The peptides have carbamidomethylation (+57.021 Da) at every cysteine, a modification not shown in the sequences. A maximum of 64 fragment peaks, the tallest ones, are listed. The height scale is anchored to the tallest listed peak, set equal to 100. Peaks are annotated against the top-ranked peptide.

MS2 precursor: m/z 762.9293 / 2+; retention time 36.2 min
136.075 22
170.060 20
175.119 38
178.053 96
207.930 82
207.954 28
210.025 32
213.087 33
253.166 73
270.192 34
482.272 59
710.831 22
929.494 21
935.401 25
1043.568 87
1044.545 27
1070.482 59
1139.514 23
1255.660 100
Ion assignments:
mz,ion
175.119,y1
1043.568,y10
1255.660,y12
270.192,b2
482.272,b4
253.166,b2-NH3
213.087,internal-PD
Proposed sequence: LRPDAQVVALGTER
How sure: 60%
Also possible: none found
Precursor neutral mass: 1523.844 Da

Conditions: The sample was obtained from Amycolatopsis mediterranei S699. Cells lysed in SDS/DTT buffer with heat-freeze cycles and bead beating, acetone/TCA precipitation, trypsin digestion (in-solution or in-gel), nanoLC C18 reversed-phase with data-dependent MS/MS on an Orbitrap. Sample details: material: cells. Enzyme used for proteolysis: trypsin. Mass spectrometer used: Q Exactive.